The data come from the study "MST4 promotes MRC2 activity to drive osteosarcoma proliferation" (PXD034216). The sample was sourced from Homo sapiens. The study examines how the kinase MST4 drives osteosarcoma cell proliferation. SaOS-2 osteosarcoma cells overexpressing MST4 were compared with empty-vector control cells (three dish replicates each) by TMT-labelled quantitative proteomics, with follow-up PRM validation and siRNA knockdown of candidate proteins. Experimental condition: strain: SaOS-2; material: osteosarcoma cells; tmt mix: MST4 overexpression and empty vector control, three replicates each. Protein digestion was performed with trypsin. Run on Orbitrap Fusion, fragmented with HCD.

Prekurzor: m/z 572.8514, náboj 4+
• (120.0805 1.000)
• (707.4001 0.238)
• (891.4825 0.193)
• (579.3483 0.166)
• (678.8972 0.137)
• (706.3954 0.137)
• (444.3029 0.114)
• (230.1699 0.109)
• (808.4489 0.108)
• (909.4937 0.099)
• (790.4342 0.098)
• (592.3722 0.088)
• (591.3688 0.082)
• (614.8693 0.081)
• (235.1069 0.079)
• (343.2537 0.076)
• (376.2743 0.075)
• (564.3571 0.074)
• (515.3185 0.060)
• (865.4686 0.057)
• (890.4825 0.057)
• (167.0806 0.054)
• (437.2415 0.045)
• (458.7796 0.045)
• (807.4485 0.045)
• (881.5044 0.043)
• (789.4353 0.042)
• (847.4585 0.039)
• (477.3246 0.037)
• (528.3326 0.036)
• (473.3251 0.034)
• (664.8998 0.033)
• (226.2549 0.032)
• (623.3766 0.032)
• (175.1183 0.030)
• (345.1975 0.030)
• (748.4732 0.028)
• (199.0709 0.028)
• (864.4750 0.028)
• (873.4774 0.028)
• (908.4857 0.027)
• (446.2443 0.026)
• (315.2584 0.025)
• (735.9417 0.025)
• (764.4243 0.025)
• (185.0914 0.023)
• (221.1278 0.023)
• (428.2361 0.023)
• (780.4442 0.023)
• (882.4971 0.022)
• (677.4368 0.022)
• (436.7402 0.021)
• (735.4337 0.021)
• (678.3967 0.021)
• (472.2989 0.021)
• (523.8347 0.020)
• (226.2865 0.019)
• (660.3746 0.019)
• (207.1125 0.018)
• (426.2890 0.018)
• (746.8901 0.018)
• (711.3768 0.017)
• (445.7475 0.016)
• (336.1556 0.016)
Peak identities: y1 376.2743 | y2 477.3246 | y3 564.3571 | y4 677.4368 | y5 748.4732 | b4^2 458.7796 | b5^2 515.3185 | b6^2 579.3483 | b7^2 614.8693 | b8^2 678.8972 | b9^2 735.4337 | whole tag 230.1699 | b9^2 M+1 735.9417
ID: (tmt)-EK(tmt)AELQAQLAALSTK(tmt)
Assignment confidence: 99%
Alternative assignments: none found
Modifications: a TMT 6/10/11-plex tag on the N-terminus, a TMT 6/10/11-plex tag on K2 and a TMT 6/10/11-plex tag on K15; Formula: C93[13C]12H181N22[15N]3O30; Matched intensity: 20%; Backbone bonds with an ion: 11 of 14; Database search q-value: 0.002; Protein match: Golgin subfamily A member 3 (GOLGA3, Q08378); Location: 434-448; Precursor neutral mass: 2287.376 Da; Order taken from the database: E1-E4